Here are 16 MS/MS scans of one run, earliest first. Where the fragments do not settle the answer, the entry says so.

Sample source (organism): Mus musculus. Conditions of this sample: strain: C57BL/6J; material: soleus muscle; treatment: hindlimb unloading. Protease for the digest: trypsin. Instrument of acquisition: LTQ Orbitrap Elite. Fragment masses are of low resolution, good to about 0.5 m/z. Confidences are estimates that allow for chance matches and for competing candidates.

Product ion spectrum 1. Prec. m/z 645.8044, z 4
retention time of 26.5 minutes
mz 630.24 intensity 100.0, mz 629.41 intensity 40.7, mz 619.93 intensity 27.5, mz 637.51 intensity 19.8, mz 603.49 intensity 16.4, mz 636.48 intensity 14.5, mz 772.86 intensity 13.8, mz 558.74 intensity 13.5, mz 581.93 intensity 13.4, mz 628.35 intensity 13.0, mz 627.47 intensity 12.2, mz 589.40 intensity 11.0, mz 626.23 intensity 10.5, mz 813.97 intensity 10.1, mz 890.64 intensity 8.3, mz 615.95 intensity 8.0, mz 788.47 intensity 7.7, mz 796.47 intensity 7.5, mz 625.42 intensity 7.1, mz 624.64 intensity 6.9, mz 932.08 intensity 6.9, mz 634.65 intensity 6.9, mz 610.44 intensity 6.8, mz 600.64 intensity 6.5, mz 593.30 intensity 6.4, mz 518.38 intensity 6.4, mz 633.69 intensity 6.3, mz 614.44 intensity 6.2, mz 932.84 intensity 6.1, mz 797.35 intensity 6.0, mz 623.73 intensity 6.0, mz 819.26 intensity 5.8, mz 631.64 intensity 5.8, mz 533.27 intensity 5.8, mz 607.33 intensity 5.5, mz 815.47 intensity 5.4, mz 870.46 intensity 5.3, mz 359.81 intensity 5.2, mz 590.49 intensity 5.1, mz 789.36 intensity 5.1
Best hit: [Carbamidomethyl]-HQGVMVGM[Oxidation]GQKDSYVGDEAQSKR 15% / [Carbamidomethyl]-HQGVM[Oxidation]VGMGQKDSYVGDEAQSKR 10% / H[Carbamidomethyl]QGVMVGM[Oxidation]GQKDSYVGDEAQSKR 5%
The site of the modification is ambiguous.
Measured neutral mass: 2579.188 Da
Labelled peaks for the leading candidate: 518.38 is y4, 589.40 is y5, 590.49 is y5 M+1, 593.30 is b5-NH3, 610.44 is b5, 815.47 is y7-H2O, 890.64 is y8, 932.08 is b17²⁺

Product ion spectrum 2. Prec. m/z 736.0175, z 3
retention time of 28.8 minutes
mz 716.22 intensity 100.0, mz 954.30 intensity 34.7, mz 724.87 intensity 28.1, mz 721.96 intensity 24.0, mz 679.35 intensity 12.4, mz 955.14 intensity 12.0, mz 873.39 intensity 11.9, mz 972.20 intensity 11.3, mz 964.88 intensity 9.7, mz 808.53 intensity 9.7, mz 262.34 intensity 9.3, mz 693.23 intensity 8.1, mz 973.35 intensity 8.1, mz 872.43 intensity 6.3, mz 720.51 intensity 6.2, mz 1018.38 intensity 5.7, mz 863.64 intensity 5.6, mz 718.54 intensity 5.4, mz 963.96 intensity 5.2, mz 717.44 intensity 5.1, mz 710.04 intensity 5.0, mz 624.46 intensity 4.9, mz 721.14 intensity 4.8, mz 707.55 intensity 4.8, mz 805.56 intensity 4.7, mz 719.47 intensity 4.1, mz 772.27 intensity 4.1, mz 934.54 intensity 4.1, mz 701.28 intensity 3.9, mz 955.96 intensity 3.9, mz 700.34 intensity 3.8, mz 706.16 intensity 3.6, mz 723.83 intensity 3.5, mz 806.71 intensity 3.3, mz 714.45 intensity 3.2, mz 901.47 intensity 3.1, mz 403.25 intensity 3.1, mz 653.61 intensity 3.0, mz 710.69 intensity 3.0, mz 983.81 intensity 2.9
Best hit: [Carbamyl]-QKYEETHAELEASQKESR 35% / QK[Carbamyl]YEETHAELEASQKESR 5%
The site of the modification is ambiguous.
Measured neutral mass: 2205.031 Da
Labelled peaks for the leading candidate: 262.34 is y2, 624.46 is y11²⁺, 679.35 is y17³⁺, 693.23 is y12²⁺, 805.56 is y7, 872.43 is y15²⁺, 934.54 is y8, 954.30 is y16²⁺, 964.88 is b16-NH3²⁺, 1018.38 is y17²⁺

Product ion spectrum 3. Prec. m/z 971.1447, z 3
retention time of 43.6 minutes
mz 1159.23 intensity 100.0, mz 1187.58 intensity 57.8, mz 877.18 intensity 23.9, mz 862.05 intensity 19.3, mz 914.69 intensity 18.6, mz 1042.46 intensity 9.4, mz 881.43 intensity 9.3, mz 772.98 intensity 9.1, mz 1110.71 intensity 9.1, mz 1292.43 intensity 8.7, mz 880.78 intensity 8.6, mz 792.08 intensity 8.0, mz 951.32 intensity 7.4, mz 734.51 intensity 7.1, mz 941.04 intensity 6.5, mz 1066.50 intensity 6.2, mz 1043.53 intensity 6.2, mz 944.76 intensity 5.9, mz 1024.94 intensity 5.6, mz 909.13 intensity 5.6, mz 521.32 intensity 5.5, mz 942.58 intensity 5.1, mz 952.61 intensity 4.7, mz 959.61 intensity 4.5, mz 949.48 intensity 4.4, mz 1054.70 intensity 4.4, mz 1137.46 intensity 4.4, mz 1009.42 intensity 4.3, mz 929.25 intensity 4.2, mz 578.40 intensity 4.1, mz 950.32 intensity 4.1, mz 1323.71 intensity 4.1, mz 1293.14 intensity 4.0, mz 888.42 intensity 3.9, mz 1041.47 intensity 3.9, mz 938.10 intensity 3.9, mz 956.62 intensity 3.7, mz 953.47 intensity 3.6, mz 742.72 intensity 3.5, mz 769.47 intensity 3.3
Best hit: no confident match
Measured neutral mass: 2910.412 Da

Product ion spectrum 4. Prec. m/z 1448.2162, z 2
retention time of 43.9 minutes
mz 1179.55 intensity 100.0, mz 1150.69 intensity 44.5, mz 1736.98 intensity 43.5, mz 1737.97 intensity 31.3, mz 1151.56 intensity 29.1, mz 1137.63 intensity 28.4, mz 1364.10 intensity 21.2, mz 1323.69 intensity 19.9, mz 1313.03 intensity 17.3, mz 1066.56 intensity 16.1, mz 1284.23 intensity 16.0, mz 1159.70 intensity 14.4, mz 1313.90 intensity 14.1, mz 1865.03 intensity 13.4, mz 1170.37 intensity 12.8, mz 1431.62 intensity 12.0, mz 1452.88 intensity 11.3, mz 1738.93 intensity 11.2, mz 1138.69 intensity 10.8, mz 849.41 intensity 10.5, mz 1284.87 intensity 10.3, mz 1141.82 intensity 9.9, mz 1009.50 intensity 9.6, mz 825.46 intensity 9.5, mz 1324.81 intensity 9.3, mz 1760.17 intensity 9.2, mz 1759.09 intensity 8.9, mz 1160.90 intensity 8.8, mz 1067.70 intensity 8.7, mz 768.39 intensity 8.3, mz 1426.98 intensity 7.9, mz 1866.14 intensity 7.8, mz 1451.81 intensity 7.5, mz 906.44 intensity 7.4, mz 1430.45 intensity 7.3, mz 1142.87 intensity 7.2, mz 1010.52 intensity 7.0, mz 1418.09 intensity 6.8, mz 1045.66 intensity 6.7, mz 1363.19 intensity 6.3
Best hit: GLTGPIGPP[Oxidation]GPAGAP[Oxidation]GDKGEAGPSGPP[Oxidation]GPTGAR 30%
Measured neutral mass: 2894.418 Da
Labelled peaks: 768.39 is y8, 825.46 is y9, 1009.50 is y11, 1010.52 is y11 M+1, 1045.66 is y24²⁺, 1066.56 is y12, 1067.70 is y12 M+1, 1137.63 is y13, 1138.69 is y13 M+1, 1141.82 is y26-H2O²⁺ or b14-H2O, 1150.69 is y26²⁺, 1159.70 is b14, 1160.90 is b14 M+1, 1179.55 is y27²⁺, 1284.23 is y29²⁺, 1313.03 is y30²⁺, 1323.69 is y15, 1324.81 is y15 M+1, 1363.19 is y31²⁺, 1451.81 is y16, 1736.98 is y19, 1737.97 is y19 M+1, 1865.03 is y21, 1866.14 is y21 M+1

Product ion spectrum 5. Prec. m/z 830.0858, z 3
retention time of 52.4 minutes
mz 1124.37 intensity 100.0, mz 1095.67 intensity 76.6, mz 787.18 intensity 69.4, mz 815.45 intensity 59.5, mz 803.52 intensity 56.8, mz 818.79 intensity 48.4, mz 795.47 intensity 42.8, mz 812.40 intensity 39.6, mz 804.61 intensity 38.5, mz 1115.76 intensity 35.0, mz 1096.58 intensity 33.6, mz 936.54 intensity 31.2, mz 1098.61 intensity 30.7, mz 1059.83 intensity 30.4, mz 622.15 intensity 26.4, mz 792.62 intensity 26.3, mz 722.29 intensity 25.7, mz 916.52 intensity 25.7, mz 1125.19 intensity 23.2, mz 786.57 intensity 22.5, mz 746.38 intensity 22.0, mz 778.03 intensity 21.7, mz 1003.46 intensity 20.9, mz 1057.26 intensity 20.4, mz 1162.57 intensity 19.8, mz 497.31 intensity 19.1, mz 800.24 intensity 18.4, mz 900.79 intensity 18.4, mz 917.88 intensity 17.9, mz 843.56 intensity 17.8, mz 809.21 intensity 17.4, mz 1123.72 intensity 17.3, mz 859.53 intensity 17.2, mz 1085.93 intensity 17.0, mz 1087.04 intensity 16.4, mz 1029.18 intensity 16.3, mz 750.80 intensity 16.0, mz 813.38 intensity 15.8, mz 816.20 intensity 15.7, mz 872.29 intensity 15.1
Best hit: unidentified
Measured neutral mass: 2487.236 Da

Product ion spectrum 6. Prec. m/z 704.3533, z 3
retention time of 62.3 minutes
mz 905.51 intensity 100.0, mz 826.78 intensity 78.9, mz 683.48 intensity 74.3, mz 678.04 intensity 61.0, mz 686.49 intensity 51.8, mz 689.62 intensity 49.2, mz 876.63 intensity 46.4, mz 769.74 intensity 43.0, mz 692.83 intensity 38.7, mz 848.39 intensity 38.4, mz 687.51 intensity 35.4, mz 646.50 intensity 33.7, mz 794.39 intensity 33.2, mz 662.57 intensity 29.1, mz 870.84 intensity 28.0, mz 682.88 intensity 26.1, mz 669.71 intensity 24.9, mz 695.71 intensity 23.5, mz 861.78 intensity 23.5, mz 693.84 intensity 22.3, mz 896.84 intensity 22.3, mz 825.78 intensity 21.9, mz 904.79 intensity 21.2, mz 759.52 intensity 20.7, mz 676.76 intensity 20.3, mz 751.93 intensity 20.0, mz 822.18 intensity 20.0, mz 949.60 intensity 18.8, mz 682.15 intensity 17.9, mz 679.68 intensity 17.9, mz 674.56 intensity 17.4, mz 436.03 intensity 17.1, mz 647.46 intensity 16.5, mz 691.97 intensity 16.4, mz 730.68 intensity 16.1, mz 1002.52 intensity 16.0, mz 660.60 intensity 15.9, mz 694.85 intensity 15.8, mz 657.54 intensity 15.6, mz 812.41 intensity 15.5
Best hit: MK[Carbamyl]NAYEESLDQLETLKR 25% / [Carbamyl]-MKNAYEESLDQLETLKR 15%
The site of the modification is ambiguous.
Measured neutral mass: 2110.038 Da
Labelled peaks for the leading candidate: 646.50 is y5, 647.46 is y5 M+1, 676.76 is b11²⁺, 759.52 is y6, 812.41 is y13²⁺, 848.39 is b14²⁺ or y14²⁺, 904.79 is b15²⁺ or y15²⁺, 1002.52 is y8

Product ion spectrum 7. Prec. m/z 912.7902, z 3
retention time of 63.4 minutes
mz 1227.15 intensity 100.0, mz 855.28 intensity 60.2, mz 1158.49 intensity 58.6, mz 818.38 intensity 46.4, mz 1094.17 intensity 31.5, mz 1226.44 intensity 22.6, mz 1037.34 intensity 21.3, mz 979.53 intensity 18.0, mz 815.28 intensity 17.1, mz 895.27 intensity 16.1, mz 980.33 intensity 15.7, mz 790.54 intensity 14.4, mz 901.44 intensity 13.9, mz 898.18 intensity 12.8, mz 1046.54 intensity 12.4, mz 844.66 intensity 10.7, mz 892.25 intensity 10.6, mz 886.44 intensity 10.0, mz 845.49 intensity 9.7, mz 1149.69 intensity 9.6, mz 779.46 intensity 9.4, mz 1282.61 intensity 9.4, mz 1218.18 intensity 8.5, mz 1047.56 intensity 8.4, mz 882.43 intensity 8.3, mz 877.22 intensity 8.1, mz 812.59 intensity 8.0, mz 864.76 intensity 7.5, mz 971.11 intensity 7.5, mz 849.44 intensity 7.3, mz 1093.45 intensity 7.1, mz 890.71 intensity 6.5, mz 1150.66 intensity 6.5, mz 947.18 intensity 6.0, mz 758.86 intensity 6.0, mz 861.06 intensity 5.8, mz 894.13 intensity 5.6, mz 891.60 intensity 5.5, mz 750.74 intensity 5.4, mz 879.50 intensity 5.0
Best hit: [Carbamidomethyl]-VQHELDEAEERADIAESQVNKLR 55% / VQH[Carbamidomethyl]ELDEAEERADIAESQVNKLR 10%
The site of the modification is ambiguous.
Measured neutral mass: 2735.349 Da
Labelled peaks for the leading candidate: 750.74 is y13²⁺, 779.46 is b6, 790.54 is b13²⁺, 815.28 is y14²⁺, 818.38 is y21³⁺, 844.66 is y7, 861.06 is y22³⁺, 879.50 is y15²⁺, 882.43 is b15²⁺, 947.18 is b16²⁺, 979.53 is b8 or y17²⁺, 1037.34 is y18²⁺, 1158.49 is y20²⁺

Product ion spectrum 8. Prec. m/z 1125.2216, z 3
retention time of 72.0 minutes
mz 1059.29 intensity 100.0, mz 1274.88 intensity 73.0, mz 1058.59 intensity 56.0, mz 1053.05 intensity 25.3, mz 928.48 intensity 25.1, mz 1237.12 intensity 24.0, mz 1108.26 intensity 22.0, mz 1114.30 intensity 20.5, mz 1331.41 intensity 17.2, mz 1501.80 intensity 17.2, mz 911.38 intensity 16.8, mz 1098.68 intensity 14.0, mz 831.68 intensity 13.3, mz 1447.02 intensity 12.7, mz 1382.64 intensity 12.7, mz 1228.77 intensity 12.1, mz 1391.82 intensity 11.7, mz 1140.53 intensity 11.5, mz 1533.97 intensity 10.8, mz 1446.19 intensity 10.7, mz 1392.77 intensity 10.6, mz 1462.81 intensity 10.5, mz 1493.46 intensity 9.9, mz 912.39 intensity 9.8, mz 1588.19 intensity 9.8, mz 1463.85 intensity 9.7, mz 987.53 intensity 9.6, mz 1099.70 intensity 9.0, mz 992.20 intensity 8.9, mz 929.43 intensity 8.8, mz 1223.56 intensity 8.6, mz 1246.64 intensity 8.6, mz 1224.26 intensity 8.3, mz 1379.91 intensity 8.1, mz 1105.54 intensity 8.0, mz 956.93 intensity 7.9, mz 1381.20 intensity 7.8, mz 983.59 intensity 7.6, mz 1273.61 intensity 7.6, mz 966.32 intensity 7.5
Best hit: [Carbamidomethyl]-QREEQAEPDGTEVADKAAYLQNLNSADLLK 15% / QRE[Carbamidomethyl]EQAEPDGTEVADKAAYLQNLNSADLLK 5% / QREE[Carbamidomethyl]QAEPDGTEVADKAAYLQNLNSADLLK 5% / QREEQAE[Carbamidomethyl]PDGTEVADKAAYLQNLNSADLLK 5%
The site of the modification is ambiguous.
Measured neutral mass: 3372.643 Da
Labelled peaks for the leading candidate: 831.68 is y15²⁺, 928.48 is b7, 929.43 is b7 M+1, 987.53 is y9, 992.20 is b18²⁺, 1098.68 is y10-NH3, 1099.70 is y10-NH3 M+1, 1140.53 is b9, 1223.56 is y23²⁺, 1228.77 is y11, 1391.82 is y12, 1392.77 is y12 M+1, 1462.81 is y13, 1463.85 is y13 M+1, 1533.97 is y14

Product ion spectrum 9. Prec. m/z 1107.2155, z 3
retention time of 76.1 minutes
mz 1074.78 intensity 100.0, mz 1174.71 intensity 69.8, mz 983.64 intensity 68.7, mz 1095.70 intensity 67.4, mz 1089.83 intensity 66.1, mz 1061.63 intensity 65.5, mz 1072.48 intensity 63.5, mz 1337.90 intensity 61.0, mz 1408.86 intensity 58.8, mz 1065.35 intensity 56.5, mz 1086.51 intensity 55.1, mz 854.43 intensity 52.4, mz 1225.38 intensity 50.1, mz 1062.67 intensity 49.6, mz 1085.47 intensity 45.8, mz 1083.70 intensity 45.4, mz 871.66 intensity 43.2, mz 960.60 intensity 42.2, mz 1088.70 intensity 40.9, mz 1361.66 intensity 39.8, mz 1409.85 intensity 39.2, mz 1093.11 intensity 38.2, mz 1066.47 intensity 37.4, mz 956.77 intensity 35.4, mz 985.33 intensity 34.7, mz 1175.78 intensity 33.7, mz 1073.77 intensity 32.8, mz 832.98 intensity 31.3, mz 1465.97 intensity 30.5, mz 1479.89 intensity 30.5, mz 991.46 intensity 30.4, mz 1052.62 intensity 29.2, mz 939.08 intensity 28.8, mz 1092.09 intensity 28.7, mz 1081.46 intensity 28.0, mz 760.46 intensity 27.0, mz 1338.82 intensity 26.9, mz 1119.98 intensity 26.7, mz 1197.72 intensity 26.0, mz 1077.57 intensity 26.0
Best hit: QREEQAEPDGTEVADK[Carbamidomethyl]AAYLTSLNSADLLK 25%
Measured neutral mass: 3318.625 Da
Labelled peaks: 760.46 is y7, 832.98 is y15²⁺, 956.77 is b17²⁺, 960.60 is y9, 1061.63 is y10, 1062.67 is y10 M+1, 1073.77 is b19²⁺, 1083.70 is b9, 1174.71 is y11, 1175.78 is y11 M+1, 1225.38 is y23²⁺, 1337.90 is y12 or b24²⁺, 1408.86 is y13, 1409.85 is y13 M+1, 1479.89 is y14

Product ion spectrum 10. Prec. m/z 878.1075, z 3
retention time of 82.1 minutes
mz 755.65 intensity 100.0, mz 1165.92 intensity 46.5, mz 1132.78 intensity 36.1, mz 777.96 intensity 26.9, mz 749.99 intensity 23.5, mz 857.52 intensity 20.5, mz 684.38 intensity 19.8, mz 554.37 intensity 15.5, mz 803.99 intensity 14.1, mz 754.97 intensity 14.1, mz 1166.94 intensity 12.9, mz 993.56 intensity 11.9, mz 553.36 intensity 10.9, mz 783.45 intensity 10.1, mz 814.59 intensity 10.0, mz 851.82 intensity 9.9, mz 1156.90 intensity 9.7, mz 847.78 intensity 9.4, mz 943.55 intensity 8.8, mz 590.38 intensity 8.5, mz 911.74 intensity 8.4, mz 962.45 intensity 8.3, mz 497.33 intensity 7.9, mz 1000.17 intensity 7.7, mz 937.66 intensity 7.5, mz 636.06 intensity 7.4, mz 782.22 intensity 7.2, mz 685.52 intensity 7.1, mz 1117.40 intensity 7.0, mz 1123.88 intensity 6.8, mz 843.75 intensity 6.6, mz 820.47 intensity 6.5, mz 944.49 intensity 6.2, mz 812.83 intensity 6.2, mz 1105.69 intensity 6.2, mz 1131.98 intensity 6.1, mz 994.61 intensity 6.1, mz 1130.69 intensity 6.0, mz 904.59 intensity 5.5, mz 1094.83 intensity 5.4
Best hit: C[Pyro-carbamidomethyl]IIPNETKSPGVMDNPLVMHQLR 70%
Measured neutral mass: 2631.301 Da
Labelled peaks: 497.33 is y8²⁺, 553.36 is y4, 554.37 is y9²⁺, 684.38 is y5, 685.52 is y5 M+1, 755.65 is y13²⁺, 783.45 is y6, 803.99 is y14²⁺, 847.78 is y15²⁺, 911.74 is y16²⁺, 962.45 is y17²⁺, 993.56 is y8, 994.61 is y8 M+1, 1105.69 is b10-H2O, 1131.98 is y20²⁺

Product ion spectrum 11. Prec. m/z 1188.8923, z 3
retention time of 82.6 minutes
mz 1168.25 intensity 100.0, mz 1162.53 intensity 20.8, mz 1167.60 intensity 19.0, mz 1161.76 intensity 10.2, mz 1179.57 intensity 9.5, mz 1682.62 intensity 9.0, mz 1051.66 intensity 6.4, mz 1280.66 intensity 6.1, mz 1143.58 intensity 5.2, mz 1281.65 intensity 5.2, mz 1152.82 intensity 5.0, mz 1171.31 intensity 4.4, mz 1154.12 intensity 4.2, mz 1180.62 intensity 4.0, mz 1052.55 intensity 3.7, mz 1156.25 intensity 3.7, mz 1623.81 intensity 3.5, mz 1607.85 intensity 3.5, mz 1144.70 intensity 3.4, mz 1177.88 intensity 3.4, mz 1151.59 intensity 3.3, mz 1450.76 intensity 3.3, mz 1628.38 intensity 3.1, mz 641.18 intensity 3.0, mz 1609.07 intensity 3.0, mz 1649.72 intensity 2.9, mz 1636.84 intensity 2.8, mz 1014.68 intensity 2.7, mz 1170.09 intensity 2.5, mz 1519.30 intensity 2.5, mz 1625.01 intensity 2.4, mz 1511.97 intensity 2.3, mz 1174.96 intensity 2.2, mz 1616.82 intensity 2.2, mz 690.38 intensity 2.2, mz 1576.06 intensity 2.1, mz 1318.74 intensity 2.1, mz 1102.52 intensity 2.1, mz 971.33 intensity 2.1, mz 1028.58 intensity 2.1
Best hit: FRC[Carbamidomethyl]PETLFQPSFIGM[Oxidation]ESAGIHETTYNSIM[Carbamidomethyl]K 25% / FRC[Carbamidomethyl]PETLFQPSFIGM[Oxidation]ESAGIHE[Carbamidomethyl]TTYNSIMK 5%
The site of the modification is ambiguous.
Measured neutral mass: 3563.655 Da
Labelled peaks for the leading candidate: 690.38 is b5, 1014.68 is y8, 1051.66 is b8, 1052.55 is b8 M+1, 1143.58 is y9, 1144.70 is y9 M+1, 1151.59 is a9, 1162.53 is b9-NH3, 1179.57 is b9, 1180.62 is b9 M+1, 1280.66 is y10, 1281.65 is y10 M+1, 1450.76 is y12, 1623.81 is b13

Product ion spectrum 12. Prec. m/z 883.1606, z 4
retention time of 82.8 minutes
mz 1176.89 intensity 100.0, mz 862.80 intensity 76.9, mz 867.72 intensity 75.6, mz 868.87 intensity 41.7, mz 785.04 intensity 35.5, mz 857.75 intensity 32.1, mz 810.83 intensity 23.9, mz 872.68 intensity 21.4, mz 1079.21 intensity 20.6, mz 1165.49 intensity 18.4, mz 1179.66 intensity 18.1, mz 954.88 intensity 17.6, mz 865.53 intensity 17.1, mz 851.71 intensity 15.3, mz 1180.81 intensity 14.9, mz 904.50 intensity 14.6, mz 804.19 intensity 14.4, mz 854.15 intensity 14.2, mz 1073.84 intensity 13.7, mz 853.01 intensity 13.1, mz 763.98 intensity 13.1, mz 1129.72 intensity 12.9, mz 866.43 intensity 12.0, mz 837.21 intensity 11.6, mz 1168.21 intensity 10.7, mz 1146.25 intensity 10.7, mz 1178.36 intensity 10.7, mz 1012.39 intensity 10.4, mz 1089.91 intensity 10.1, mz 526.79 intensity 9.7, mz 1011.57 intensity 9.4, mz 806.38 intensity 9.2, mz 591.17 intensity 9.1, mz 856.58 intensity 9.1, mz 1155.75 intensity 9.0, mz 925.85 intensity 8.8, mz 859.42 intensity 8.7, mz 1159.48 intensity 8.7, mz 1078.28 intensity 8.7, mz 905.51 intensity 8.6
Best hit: FRC[Carbamidomethyl]PETLFQP[Oxidation]SFIGMESAGIHETTYNSIMK and a sodium ion in place of a proton (+21.982 Da), position not fixed by the fragments 15% / FRC[Carbamidomethyl]PETLFQPSFIGM[Oxidation]ESAGIHETTYNSIMK plus a sodium ion in place of a proton (+21.982 Da), site not determined 10% / FRC[Carbamidomethyl]PETLFQPSFIGMESAGIHETTYNSIM[Oxidation]K and a sodium ion in place of a proton (+21.982 Da), position not fixed by the fragments 5%
The site of the modification is ambiguous.
Measured neutral mass: 3528.613 Da
Labelled peaks for the leading candidate: 763.98 is b12²⁺, 856.58 is y7, 904.50 is b7, 905.51 is b7 M+1, 1179.66 is b9, 1180.81 is b9 M+1

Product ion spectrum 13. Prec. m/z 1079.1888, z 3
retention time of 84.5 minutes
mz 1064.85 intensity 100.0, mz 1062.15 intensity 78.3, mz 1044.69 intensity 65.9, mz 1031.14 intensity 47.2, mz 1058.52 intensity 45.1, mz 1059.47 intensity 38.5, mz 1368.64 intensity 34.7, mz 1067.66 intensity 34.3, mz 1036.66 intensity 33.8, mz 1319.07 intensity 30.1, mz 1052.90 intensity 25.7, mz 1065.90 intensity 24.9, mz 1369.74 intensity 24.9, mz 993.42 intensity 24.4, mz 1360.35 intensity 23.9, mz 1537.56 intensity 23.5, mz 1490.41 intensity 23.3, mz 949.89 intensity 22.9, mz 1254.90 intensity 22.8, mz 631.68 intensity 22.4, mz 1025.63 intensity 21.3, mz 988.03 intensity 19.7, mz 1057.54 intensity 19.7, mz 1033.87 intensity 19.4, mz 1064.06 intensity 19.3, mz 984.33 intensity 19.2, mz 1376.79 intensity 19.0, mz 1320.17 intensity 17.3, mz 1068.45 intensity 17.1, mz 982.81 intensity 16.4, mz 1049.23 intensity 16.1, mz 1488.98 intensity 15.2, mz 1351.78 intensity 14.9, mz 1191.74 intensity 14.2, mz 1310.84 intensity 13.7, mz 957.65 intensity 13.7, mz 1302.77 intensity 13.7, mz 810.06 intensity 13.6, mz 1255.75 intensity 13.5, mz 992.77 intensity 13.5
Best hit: EKNDLQLQVQAEAEGLADAEERC[Carbamidomethyl]DQLIK plus a sodium ion in place of a proton (+21.982 Da), site not determined 40%
Measured neutral mass: 3234.545 Da
Labelled peaks: 810.06 is b14²⁺, 988.03 is b18²⁺, 1036.66 is y27³⁺, 1254.90 is y22²⁺, 1310.84 is b23²⁺, 1319.07 is y23²⁺, 1376.79 is y11, 1488.98 is b26²⁺

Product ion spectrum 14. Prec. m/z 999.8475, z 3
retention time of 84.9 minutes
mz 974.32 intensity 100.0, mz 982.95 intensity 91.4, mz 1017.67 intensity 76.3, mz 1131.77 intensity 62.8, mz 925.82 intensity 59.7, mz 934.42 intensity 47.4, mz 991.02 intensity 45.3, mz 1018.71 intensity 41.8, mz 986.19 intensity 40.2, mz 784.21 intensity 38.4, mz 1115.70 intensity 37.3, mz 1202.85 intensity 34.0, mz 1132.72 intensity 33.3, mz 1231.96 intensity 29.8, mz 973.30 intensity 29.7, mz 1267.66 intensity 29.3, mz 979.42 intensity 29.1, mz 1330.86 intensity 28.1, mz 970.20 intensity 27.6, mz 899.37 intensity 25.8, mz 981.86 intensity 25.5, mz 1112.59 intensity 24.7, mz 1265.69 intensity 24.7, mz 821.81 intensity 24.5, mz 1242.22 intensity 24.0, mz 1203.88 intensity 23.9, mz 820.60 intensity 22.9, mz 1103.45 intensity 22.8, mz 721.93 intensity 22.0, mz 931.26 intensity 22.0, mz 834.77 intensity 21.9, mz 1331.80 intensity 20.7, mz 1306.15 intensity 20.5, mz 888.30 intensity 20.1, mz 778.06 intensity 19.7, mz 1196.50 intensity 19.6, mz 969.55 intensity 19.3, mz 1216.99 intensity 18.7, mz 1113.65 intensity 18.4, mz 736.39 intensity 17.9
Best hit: K[Carbamyl]DQTPGKGTLEDQIIQANPALEAFGNAK 15% / [Carbamyl]-KDQTPGKGTLEDQIIQANPALEAFGNAK 10% / KDQTPGK[Carbamyl]GTLEDQIIQANPALEAFGNAK 5%
The site of the modification is ambiguous.
Measured neutral mass: 2996.521 Da
Labelled peaks for the leading candidate: 736.39 is y7, 778.06 is b14²⁺, 821.81 is b23³⁺, 834.77 is b15²⁺, 934.42 is b17²⁺, 991.02 is b18²⁺, 1017.67 is y10, 1018.71 is y10 M+1, 1131.77 is y11, 1132.72 is y11 M+1, 1196.50 is b22²⁺, 1202.85 is y12, 1203.88 is y12 M+1, 1231.96 is b23²⁺, 1330.86 is y13, 1331.80 is y13 M+1

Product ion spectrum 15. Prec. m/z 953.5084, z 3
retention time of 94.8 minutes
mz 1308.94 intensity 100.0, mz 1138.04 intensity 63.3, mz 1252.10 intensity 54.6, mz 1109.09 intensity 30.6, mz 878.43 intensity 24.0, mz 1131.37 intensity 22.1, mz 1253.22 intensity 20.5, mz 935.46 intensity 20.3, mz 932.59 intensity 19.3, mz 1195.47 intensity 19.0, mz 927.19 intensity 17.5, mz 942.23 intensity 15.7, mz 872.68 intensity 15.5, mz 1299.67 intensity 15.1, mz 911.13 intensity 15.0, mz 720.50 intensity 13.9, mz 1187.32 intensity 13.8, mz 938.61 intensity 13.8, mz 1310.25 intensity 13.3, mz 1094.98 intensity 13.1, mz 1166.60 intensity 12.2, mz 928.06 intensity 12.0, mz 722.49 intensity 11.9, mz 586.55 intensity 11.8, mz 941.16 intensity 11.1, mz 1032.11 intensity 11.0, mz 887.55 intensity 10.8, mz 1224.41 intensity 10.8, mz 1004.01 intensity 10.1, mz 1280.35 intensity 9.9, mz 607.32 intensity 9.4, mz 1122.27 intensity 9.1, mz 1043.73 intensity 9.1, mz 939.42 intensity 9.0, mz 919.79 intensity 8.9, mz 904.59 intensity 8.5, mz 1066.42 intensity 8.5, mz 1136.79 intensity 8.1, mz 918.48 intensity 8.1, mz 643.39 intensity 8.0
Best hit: not identified
Measured neutral mass: 2857.503 Da

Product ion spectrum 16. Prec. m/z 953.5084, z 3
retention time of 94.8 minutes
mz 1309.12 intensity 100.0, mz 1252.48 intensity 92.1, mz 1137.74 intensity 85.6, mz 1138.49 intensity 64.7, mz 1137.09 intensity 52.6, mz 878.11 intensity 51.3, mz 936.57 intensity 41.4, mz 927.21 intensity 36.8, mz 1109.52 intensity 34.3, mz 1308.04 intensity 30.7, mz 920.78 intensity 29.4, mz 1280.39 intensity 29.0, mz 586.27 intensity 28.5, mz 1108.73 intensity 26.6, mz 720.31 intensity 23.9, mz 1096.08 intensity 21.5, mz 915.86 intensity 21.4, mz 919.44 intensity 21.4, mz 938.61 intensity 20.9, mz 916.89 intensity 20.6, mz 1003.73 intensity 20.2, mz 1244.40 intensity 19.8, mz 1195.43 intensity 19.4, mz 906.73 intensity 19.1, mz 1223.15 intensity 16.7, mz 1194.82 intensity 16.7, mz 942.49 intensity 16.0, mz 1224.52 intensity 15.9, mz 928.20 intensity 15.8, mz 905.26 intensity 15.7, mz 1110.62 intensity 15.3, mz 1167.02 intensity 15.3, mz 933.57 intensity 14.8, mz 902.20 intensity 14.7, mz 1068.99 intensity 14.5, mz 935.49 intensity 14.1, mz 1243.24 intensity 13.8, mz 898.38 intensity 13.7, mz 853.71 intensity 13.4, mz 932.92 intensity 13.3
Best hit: unknown
Measured neutral mass: 2857.503 Da